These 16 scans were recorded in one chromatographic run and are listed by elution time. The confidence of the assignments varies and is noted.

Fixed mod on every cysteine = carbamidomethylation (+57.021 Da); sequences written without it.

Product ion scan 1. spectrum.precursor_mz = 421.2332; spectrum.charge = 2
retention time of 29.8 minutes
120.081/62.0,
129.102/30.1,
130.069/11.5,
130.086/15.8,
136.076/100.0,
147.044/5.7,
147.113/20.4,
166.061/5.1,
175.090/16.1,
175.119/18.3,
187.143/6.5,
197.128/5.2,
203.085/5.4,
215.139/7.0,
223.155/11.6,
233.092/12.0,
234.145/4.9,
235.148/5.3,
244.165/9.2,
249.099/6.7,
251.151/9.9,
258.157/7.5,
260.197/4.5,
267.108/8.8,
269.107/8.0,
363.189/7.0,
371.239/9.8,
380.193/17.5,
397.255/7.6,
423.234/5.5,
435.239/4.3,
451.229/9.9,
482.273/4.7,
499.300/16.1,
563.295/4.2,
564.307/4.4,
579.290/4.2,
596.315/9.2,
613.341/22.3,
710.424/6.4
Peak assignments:
147.113 → y1
260.197 → y2
397.255 → y3
710.424 → y6
203.085 → b2
129.102 → y1-H2O
130.086 → y1-NH3
175.090 → a2
Best match: MAIEHIK
Confidence: 0.80
Observed mass: 840.452 Da

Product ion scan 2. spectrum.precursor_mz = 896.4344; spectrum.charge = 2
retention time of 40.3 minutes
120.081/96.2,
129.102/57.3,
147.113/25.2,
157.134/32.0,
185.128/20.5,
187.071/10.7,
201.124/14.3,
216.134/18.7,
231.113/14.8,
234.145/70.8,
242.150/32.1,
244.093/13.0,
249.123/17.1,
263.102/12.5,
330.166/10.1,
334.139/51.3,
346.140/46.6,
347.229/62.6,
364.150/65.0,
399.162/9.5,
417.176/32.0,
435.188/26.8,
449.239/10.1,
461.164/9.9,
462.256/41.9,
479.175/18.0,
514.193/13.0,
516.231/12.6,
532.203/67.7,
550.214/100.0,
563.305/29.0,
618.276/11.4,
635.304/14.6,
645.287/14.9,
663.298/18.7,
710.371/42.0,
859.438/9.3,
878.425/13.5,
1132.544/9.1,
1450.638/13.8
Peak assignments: none made
Best match: unidentified
Observed mass: 1790.854 Da

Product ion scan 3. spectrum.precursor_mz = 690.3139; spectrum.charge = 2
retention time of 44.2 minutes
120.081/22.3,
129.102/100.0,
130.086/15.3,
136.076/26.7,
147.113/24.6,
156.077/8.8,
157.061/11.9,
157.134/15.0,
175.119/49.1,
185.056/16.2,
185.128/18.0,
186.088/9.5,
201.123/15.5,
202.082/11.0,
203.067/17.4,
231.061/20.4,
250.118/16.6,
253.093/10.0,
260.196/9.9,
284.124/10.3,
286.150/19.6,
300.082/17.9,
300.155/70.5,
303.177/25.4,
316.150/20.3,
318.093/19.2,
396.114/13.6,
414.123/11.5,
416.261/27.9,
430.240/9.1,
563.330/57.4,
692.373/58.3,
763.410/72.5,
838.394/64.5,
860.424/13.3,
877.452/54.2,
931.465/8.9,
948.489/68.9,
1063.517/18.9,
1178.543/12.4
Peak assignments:
175.119 → y1
303.177 → y2
416.261 → y3
563.330 → y4
692.373 → y5
763.410 → y6
877.452 → y7
948.489 → y8
1063.517 → y9
1178.543 → y10
202.082 → b3
286.150 → y2-NH3
860.424 → y7-NH3
931.465 → y8-NH3
300.082 → b4-NH3
414.123 → b5-H2O
185.056 → int(SN(deam)-H2O)
186.088 → int(AN)
203.067 → int(SN(deam))
231.061 → int(N(deam)D)
318.093 → int(SN(deam)D)
120.081 → immonium F
Best match: GGSN(deam)DANAEFLQR
Confidence: 0.95
Bond coverage: 10 of 12
From protein: M18 family aminopeptidase (TDE_2589, Q73K28)
Observed mass: 1378.613 Da
Stretches of unproven order: G1-S3

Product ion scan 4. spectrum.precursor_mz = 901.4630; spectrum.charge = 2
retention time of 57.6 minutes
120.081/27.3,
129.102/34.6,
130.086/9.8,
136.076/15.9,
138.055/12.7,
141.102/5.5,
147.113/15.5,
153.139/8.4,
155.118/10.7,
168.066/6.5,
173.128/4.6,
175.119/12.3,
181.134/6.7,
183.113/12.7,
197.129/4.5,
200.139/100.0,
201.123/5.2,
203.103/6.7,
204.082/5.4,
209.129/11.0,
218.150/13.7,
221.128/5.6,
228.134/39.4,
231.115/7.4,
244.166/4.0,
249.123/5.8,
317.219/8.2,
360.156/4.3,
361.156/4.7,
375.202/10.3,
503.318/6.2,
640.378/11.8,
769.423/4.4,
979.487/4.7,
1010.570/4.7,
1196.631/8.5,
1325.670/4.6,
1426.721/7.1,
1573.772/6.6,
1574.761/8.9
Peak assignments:
147.113 → y1
218.150 → y2
317.219 → y3
503.318 → y5
640.378 → y6
769.423 → y7
1010.570 → y9
1196.631 → y11
1325.670 → y12
1426.721 → y13
1573.772 → y14
228.134 → b2
375.202 → b3
129.102 → y1-H2O
130.086 → y1-NH3
201.123 → y2-NH3
200.139 → a2
221.128 → int(FT-CO)
231.115 → int(FT-H2O)
249.123 → int(FT)
120.081 → immonium F
Best match: NIFTEGELQEHSVVAK via the M+1 peak
Confidence: 0.99
Bond coverage: 11 of 15
From protein: Cell filamentation protein Fic (TDE_0367, Q73QS6)
Observed mass: 1800.911 Da (M+1 peak)
Stretches of unproven order: N1-I2, G6-E7, L8-Q9, S12-V13

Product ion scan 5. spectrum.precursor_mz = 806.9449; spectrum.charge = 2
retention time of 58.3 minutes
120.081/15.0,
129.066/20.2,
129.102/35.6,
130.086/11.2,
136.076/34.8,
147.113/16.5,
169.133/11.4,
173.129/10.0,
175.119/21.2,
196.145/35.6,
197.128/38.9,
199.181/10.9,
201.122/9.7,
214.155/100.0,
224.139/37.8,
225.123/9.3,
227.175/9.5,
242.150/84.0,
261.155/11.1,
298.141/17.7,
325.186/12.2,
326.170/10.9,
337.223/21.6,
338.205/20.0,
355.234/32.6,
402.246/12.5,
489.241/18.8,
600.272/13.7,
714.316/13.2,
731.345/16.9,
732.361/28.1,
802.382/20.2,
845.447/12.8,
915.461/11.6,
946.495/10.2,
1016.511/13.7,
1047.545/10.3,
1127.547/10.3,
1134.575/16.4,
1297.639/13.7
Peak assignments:
147.113 → y1
261.155 → y2
489.241 → y4
731.345 → y6
802.382 → y7
915.461 → y8
1016.511 → y9
242.150 → b2
355.234 → b3
129.102 → y1-H2O
130.086 → y1-NH3
600.272 → y5-NH3
714.316 → y6-NH3
1127.547 → y10-NH3
224.139 → b2-H2O
225.123 → b2-NH3
337.223 → b3-H2O
338.205 → b3-NH3
214.155 → a2
199.181 → int(II-CO)
227.175 → int(II)
Best match: QIILQTLANQNNNK via the M+1 peak
Confidence: 0.99
Bond coverage: 9 of 13
From protein: Sigma-54 dependent transcriptional regulator/response regulator (TDE_1969, Q73L96)
Observed mass: 1611.875 Da (M+1 peak)
Stretches of unproven order: Q1-I2, L4-Q5, N9-Q10

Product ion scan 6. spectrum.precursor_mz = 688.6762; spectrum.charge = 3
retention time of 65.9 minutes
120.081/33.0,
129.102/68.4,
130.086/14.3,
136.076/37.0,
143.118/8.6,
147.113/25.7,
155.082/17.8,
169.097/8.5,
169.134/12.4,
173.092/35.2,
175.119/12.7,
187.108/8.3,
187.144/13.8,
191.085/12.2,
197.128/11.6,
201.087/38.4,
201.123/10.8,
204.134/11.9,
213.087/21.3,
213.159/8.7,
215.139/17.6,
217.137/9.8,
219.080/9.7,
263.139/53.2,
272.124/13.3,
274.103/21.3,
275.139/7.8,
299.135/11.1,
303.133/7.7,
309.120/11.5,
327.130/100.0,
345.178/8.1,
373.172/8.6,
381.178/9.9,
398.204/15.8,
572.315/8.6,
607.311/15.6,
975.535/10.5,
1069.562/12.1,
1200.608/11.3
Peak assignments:
147.113 → y1
204.134 → y2
572.315 → y5
201.087 → b2
129.102 → y1-H2O
130.086 → y1-NH3
187.108 → y2-NH3
398.204 → y4-H2O
1069.562 → y10-CH4SO
1200.608 → y11-CH4SO
173.092 → a2
272.124 → int(GDV)
274.103 → int(TGD)
373.172 → int(TGDV)
Best match: AELTGDVIMSM(ox)DVIRPDGK via the M+1 peak
Confidence: 0.30
Other candidates: AELTGDVIM(ox)SMDVIRPDGK via the M+1 peak (0.30)
Observed mass: 2063.007 Da (M+1 peak)

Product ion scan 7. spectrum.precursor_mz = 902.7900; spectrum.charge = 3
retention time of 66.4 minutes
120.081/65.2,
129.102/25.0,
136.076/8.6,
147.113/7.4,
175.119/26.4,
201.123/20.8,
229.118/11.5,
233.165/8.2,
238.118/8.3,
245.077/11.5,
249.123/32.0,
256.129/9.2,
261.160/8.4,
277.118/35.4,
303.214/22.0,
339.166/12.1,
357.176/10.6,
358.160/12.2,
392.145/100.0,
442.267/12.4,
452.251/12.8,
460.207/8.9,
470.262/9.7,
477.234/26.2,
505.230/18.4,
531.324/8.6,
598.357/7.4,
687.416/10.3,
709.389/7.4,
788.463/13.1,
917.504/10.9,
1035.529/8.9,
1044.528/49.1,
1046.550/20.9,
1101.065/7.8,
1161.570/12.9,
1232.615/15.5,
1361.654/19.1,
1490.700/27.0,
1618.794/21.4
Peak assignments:
175.119 → y1
303.214 → y2
531.324 → y4
687.416 → y6
788.463 → y7
917.504 → y8
1046.550 → y9
1161.570 → y10
1232.615 → y11
1361.654 → y12
1490.700 → y13
1618.794 → y14
1044.528 → y19++
1101.065 → y20++
277.118 → b2
392.145 → b3
505.230 → b4
1035.529 → y19-H2O++
249.123 → a2
477.234 → a4
201.123 → int(DI-CO)
229.118 → int(DI)
238.118 → int(PGT-H2O)
245.077 → int(ED)
256.129 → int(PGT)
357.176 → int(PGTT)
358.160 → int(EDI)
470.262 → int(PGTTL)
598.357 → int(PGTTLK)
120.081 → immonium F
Best match: FEDILPGTTLKEEADEETGVVEKR via the M+1 peak
Confidence: 0.99
Bond coverage: 16 of 23
From protein: DNA-directed RNA polymerase subunit beta' (rpoC, Q73JJ8)
Observed mass: 2705.348 Da (M+1 peak)
Stretches of unproven order: F1-E2, P6-L10, G19-V20, V21-E22

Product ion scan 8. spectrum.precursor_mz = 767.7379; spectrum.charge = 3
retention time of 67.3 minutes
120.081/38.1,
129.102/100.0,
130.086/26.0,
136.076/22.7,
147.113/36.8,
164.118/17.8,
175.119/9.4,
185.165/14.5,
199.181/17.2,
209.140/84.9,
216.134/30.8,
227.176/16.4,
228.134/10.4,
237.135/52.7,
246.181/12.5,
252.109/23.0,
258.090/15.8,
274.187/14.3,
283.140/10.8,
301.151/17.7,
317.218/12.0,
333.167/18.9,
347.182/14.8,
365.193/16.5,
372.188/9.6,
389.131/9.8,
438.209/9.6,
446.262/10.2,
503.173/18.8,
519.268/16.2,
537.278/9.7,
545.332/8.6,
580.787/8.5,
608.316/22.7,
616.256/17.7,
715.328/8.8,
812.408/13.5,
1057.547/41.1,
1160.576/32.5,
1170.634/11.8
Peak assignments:
147.113 → y1
246.181 → y2
317.218 → y3
446.262 → y4
545.332 → y5
1160.576 → y10
237.135 → b2
438.209 → b4
537.278 → b5
608.316 → b6
812.408 → b8
129.102 → y1-H2O
130.086 → y1-NH3
333.167 → b3-H2O
519.268 → b5-H2O
209.140 → a2
216.134 → int(SK)
228.134 → int(NI)
258.090 → int(PC)
283.140 → int(VNS-H2O)
301.151 → int(VNS)
372.188 → int(NSVA)
389.131 → int(PCM)
503.173 → int(PCMN)
616.256 → int(PCMNI)
715.328 → int(PCMNIV)
120.081 → immonium F
Best match: HVNSVAFGLSKPCMNIVEAVK via the M+1 peak
Confidence: 0.99
Bond coverage: 11 of 20
From protein: HD domain protein (TDE_2279, Q73KD9)
Observed mass: 2300.192 Da (M+1 peak)
Stretches of unproven order: H1-V2, N3-S4, F7-G8, L9-K11, P12-I16

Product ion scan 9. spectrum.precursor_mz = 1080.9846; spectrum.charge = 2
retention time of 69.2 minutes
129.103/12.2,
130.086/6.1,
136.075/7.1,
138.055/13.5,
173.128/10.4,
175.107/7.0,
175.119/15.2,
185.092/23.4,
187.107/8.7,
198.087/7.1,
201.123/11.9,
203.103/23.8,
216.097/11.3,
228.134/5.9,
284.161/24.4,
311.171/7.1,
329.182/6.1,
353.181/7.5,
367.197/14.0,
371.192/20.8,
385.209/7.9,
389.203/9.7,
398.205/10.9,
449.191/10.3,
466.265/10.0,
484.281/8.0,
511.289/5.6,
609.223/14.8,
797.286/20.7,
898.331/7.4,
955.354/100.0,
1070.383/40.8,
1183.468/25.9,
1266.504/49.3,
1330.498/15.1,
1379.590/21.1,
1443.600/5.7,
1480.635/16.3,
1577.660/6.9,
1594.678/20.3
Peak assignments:
175.119 → y1
449.191 → y4
609.223 → y5
797.286 → y7
898.331 → y8
955.354 → y9
1070.383 → y10
1183.468 → y11
1330.498 → y12
203.103 → b2
389.203 → b4
1266.504 → y12-CH4SO
1379.590 → y13-CH4SO
1480.635 → y14-CH4SO
1594.678 → y15-CH4SO
185.092 → b2-H2O
284.161 → b3-H2O
371.192 → b4-H2O
484.281 → b5-H2O
175.107 → a2
173.128 → int(TV-CO)
187.107 → int(VS)
198.087 → int(NT-H2O)
201.123 → int(TV)
216.097 → int(NT)
228.134 → int(LN)
311.171 → int(LNT-H2O)
329.182 → int(LNT)
Best match: TTVSLNTIM(ox)IDGTGMCGGCR via the M+1 peak
Confidence: 0.99
Bond coverage: 11 of 19
From protein: Oxidoreductase, NAD-binding (TDE_0408, Q73QN5)
Observed mass: 2159.955 Da (M+1 peak)
Stretches of unproven order: V3-S4, L5-I8, G14-M15, G17-C19

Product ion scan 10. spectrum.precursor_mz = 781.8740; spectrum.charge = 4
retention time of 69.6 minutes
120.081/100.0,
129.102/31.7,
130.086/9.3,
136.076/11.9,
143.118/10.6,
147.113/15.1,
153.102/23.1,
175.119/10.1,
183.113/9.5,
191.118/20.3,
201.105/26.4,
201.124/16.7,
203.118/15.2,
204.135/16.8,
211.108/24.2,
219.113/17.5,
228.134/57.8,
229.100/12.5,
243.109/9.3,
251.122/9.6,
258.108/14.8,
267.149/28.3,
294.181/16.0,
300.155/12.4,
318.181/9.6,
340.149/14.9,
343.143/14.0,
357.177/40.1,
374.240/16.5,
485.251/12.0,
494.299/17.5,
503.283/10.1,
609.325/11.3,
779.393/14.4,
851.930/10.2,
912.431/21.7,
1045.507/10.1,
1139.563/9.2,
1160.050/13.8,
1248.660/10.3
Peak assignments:
147.113 → y1
204.135 → y2
374.240 → y4
503.283 → y5
779.393 → y7
1248.660 → y12
851.930 → y16++
1045.507 → y20++
228.134 → b2
357.177 → b3
129.102 → y1-H2O
130.086 → y1-NH3
211.108 → b2-NH3
340.149 → b3-NH3
191.118 → int(AF-CO)
201.105 → int(MP-CO)
219.113 → int(AF)
229.100 → int(MP)
243.109 → int(GAN)
258.108 → int(QE)
300.155 → int(EVA)
318.181 → int(VAF)
343.143 → int(PMN)
120.081 → immonium F
136.076 → immonium Y
Best match: VQEVAFMPMNASDGPHYGANVKFEEGLGK via the M+2 peak
Confidence: 0.85
Bond coverage: 10 of 28
From protein: Pathogen-specific surface antigen, putative (TDE_1511, Q73MJ7)
Observed mass: 3123.467 Da (M+2 peak)
Stretches of unproven order: V1-Q2, V4-M9, N10-D13, G14-Y17, G18-K22, F23-E24, G26-L27

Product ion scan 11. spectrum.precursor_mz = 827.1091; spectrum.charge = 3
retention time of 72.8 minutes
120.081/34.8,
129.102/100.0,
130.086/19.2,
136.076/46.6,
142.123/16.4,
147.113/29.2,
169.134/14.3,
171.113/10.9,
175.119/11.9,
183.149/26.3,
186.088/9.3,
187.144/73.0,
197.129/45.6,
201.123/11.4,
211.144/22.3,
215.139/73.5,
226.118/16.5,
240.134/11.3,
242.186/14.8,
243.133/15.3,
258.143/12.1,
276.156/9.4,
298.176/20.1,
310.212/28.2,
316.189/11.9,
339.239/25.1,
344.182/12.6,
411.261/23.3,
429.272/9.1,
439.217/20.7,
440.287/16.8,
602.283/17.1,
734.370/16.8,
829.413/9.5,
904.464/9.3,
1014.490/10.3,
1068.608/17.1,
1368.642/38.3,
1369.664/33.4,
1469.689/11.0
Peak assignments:
147.113 → y1
276.156 → y2
439.217 → y3
602.283 → y4
829.413 → y6
1014.490 → y8
1368.642 → y11
1469.689 → y12
904.464 → y15++
215.139 → b2
429.272 → b4
129.102 → y1-H2O
130.086 → y1-NH3
258.143 → y2-H2O
197.129 → b2-H2O
310.212 → b3-H2O
411.261 → b4-H2O
187.144 → a2
183.149 → int(PL-CO)
186.088 → int(NA)
211.144 → int(PL)
226.118 → int(PQ)
242.186 → int(LK)
243.133 → int(LE)
298.176 → int(TIT-H2O)
316.189 → int(TIT)
339.239 → int(PLK)
344.182 → int(TLE)
440.287 → int(PLKT)
136.076 → immonium Y
Best match: ITITLEPLKTPQENANLYYEK via the M+1 peak
Confidence: 0.99
Bond coverage: 11 of 20
From protein: Fibronectin/fibrinogen-binding protein, internal deletion (TDE_1579, Q73MD0)
Observed mass: 2478.305 Da (M+1 peak)
Stretches of unproven order: I1-T2, I3-T4, L5-E6, P7-K9, P11-E13, N14-A15, N16-L17

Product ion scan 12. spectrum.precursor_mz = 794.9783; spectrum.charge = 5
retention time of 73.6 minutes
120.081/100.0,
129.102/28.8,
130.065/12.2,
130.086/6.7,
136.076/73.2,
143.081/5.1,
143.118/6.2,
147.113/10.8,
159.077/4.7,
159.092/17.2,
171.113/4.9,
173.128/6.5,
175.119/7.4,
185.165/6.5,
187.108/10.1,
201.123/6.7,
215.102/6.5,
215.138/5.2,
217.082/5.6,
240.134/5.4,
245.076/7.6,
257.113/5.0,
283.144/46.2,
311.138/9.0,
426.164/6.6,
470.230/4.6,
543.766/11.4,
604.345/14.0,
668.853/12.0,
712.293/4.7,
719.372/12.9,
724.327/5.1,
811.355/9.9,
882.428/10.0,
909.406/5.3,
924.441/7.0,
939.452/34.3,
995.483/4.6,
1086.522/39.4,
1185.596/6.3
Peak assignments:
147.113 → y1
604.345 → y5
719.372 → y6
882.428 → y7
939.452 → y8
470.230 → y8++
1086.522 → y9
543.766 → y9++
1185.596 → y10
311.138 → b2
426.164 → b3
129.102 → y1-H2O
130.086 → y1-NH3
283.144 → a2
143.118 → int(AV-CO)
159.077 → int(SA)
171.113 → int(AV)
173.128 → int(TV-CO)
187.108 → int(VS)
201.123 → int(TV)
217.082 → int(ES)
245.076 → int(DE)
120.081 → immonium F
136.076 → immonium Y
159.092 → immonium W
Best match: FYDESTKTWSAVSGSDDIHVIAGDTTVFGYDSNQKK via the M+2 peak
Confidence: 0.90
Bond coverage: 9 of 35
From protein: Lipoprotein, putative (TDE_0015, Q73RS0)
Observed mass: 3969.855 Da (M+2 peak)
Stretches of unproven order: F1-Y2, E4-T26, S32-K35

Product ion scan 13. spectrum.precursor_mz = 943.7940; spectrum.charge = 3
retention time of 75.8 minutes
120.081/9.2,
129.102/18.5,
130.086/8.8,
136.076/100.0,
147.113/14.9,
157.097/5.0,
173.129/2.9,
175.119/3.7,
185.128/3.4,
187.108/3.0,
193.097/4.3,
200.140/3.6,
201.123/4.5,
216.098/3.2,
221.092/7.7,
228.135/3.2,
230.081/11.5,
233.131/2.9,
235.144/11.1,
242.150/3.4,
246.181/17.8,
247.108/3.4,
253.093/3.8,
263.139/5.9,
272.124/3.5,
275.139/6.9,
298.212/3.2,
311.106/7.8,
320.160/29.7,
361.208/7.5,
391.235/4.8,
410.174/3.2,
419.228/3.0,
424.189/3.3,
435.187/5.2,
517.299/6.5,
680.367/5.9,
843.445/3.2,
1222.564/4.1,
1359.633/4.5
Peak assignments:
147.113 → y1
246.181 → y2
361.208 → y3
517.299 → y5
680.367 → y6
1222.564 → y10
1359.633 → y11
157.097 → b2
320.160 → b3
419.228 → b4
130.086 → y1-NH3
129.102 → a2
391.235 → a4
193.097 → int(GY-CO)
216.098 → int(QS)
221.092 → int(GY)
235.144 → int(YV-CO)
242.150 → int(LQ)
253.093 → int(HD)
263.139 → int(YV)
272.124 → int(GVD)
311.106 → int(YM(ox))
410.174 → int(VYM(ox))
424.189 → int(YM(ox)L)
435.187 → int(YGVD)
136.076 → immonium Y
Best match: VGYVYM(ox)LQSQGLLHDTYYYGVDVK via the M+2 peak
Confidence: 0.90
Bond coverage: 10 of 23
From protein: Glycine reductase complex proprotein GrdE2 (grdE-2, Q73KU7)
Observed mass: 2828.360 Da (M+2 peak)
Stretches of unproven order: V1-G2, Y5-L13, D15-Y18, G20-V21

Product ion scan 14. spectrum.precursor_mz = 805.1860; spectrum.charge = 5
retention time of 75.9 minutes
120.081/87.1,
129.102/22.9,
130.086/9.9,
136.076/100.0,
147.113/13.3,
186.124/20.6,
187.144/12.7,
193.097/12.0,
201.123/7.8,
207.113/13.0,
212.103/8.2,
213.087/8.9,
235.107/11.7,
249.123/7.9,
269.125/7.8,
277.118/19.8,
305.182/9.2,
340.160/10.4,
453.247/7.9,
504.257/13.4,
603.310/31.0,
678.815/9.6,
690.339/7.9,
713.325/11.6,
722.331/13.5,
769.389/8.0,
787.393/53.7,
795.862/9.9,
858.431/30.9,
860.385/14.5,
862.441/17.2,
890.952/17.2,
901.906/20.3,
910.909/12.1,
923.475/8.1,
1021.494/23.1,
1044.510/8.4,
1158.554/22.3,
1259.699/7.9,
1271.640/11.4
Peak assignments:
147.113 → y1
305.182 → y3
603.310 → y6
690.339 → y7
787.393 → y8
858.431 → y9
1021.494 → y10
1158.554 → y11
1271.640 → y12
862.441 → y17++
890.952 → y18++
1044.510 → y21++
504.257 → b4
678.815 → b11++
722.331 → b12++
795.862 → b13++
860.385 → b14++
910.909 → b15++
129.102 → y1-H2O
130.086 → y1-NH3
201.123 → y2-NH3
769.389 → y8-H2O
713.325 → b12-H2O++
901.906 → b15-H2O++
186.124 → int(GK)
207.113 → int(SF-CO)
212.103 → int(PN)
235.107 → int(SF)
249.123 → int(FE-CO)
269.125 → int(GPN)
277.118 → int(FE)
340.160 → int(PNGA)
453.247 → int(PNGAI)
120.081 → immonium F
136.076 → immonium Y
Best match: FRAEGKDFFEESFETISGYGPNGAIIHYAPSPSNSAK via the M+1 peak
Confidence: 0.99
Bond coverage: 18 of 36
From protein: Peptidase, M24 family protein (TDE_1482, Q73MM6)
Observed mass: 4020.894 Da (M+1 peak)
Stretches of unproven order: F1-E4, G5-E11, S17-Y19, P21-I25, P32-N34, S35-A36

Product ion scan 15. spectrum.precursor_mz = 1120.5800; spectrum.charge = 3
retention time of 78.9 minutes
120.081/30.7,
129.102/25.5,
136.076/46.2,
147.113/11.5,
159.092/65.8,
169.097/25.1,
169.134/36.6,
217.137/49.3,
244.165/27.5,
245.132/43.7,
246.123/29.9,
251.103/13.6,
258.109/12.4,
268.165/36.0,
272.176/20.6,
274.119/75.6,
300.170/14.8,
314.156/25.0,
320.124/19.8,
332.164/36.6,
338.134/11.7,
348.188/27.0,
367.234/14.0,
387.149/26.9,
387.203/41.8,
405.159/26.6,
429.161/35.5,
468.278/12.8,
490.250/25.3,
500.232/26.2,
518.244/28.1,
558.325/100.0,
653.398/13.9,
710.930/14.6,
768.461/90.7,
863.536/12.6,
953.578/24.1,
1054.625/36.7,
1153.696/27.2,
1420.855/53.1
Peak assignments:
147.113 → y1
348.188 → y4
558.325 → y6
768.461 → y8
953.578 → y10
1054.625 → y11
1153.696 → y12
1420.855 → y15
710.930 → y15++
245.132 → b2
332.164 → b3
518.244 → b4
129.102 → y1-H2O
653.398 → y7-H2O
314.156 → b3-H2O
500.232 → b4-H2O
217.137 → a2
490.250 → a4
169.097 → int(PA)
246.123 → int(SW-CO)
251.103 → int(SY)
258.109 → int(AGE)
268.165 → int(PAV)
272.176 → int(WI-CO)
274.119 → int(SW)
300.170 → int(WI)
320.124 → int(SYS-H2O)
338.134 → int(SYS)
367.234 → int(PAVV)
387.149 → int(MSW-H2O)
387.203 → int(SWI)
405.159 → int(MSW)
120.081 → immonium F
136.076 → immonium Y
159.092 → immonium W
Best match: IMSWIVDSYSSYAGEFTPAVVTGKPLPLGGSK via the M+2 peak
Confidence: 0.90
Bond coverage: 11 of 31
From protein: Glutamate dehydrogenase (gdhA, Q73P03)
Observed mass: 3358.718 Da (M+2 peak)
Stretches of unproven order: I1-M2, I5-T17, P18-V20, G23-K24, P25-L26, P27-L28, G29-S31

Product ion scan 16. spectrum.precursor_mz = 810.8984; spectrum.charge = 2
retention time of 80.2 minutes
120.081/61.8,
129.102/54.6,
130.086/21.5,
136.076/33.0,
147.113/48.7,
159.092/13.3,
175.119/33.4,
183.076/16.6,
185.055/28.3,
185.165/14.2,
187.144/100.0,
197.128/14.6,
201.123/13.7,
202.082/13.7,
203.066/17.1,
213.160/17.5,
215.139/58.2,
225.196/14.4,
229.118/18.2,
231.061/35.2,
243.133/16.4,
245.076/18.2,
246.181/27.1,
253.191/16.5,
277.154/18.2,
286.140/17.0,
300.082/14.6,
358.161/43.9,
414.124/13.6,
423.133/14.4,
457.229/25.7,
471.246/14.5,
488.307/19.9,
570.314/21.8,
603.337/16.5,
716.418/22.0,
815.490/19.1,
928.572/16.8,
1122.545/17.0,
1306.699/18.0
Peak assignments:
147.113 → y1
246.181 → y2
488.307 → y4
603.337 → y5
716.418 → y6
815.490 → y7
928.572 → y8
231.061 → b2
129.102 → y1-H2O
130.086 → y1-NH3
300.082 → b3-H2O
414.124 → b4-H2O
203.066 → a2
358.161 → int(LDE)
457.229 → int(VLDE)
471.246 → int(LDEI)
Best match: DDSNMELVLDEIVK via the M+1 peak
Confidence: 0.99
Bond coverage: 8 of 13
From protein: Uncharacterized protein (TDE_2439, Q73JP3)
Observed mass: 1619.782 Da (M+1 peak)
Stretches of unproven order: S3-E6, E11-I12

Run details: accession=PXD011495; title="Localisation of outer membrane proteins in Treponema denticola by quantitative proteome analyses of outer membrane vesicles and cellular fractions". Biological source: Treponema denticola ATCC 35405. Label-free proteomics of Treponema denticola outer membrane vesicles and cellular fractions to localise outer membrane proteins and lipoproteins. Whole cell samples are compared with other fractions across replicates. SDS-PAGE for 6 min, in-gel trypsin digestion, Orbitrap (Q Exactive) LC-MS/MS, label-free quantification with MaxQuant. Experimental condition: strain: ATCC 35405. Proteins were digested with trypsin. Instrument of acquisition: Q Exactive.